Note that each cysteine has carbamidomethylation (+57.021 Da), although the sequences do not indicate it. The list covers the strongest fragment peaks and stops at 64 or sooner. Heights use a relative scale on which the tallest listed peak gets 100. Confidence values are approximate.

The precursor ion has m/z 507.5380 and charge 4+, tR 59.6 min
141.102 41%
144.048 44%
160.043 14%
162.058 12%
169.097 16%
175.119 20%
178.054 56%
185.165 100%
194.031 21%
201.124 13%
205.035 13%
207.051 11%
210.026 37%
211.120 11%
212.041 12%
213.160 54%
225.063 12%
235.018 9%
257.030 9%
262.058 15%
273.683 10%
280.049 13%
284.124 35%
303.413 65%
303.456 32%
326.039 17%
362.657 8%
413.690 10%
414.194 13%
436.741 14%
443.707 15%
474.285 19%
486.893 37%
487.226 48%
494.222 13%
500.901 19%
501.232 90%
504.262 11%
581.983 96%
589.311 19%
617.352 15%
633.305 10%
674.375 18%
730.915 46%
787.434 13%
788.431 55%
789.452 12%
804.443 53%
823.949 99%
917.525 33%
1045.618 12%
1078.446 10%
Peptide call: VLAPADLNSTKLSKDLWR, 0.99
Elemental formula: C91H151N25O27 | Theoretical neutral mass: 2026.1211 Da | Precursor error: +0.9 ppm | Bonds covered: 13 of 17 | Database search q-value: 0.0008 | From protein: CAF17 C-terminal domain-containing protein (Dvir\GJ23197, B4M005) | Position in protein: 173-190 | Organism: Drosophila virilis | Observed mass: 2026.123 Da | Order not shown by the fragments: V1-L2, S9-T10, S13-K14, L16-W17
Fragment ions:
141.102 41% internal AP-CO
144.048 44% unknown
160.043 14% unknown
162.058 12% unknown
169.097 16% internal AP
175.119 20% y1
178.054 56% unknown
185.165 100% a2
194.031 21% unknown
201.124 13% internal LS
205.035 13% unknown
207.051 11% unknown
210.026 37% unknown
211.120 11% unknown
212.041 12% unknown
213.160 54% b2
225.063 12% unknown
235.018 9% unknown
257.030 9% unknown
262.058 15% unknown
273.683 10% unknown
280.049 13% unknown
284.124 35% internal PAD
303.413 65% unknown
303.456 32% unknown
326.039 17% unknown
362.657 8% unknown
413.690 10% unknown
414.194 13% unknown
436.741 14% y15++++
443.707 15% unknown
474.285 19% y3
486.893 37% unknown
487.226 48% unknown
494.222 13% unknown
500.901 19% unknown
501.232 90% unknown
504.262 11% unknown
581.983 96% y15+++
589.311 19% y4
617.352 15% y10++
633.305 10% unknown
674.375 18% y11++
730.915 46% y12++
787.434 13% unknown
788.431 55% y13++
789.452 12% unknown
804.443 53% y6
823.949 99% y14++
917.525 33% y7
1045.618 12% y8
1078.446 10% unknown

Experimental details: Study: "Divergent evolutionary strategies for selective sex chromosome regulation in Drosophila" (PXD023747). The sample was taken from Drosophila virilis. Sample conditions: treatment: FLAG pull-down of MSL2vir-FLAG; extract: anti-FLAG affinity purification, on-bead tryptic digest. Proteolysis was carried out with trypsin. MS/MS on Q Exactive HF, fragmentation by HCD.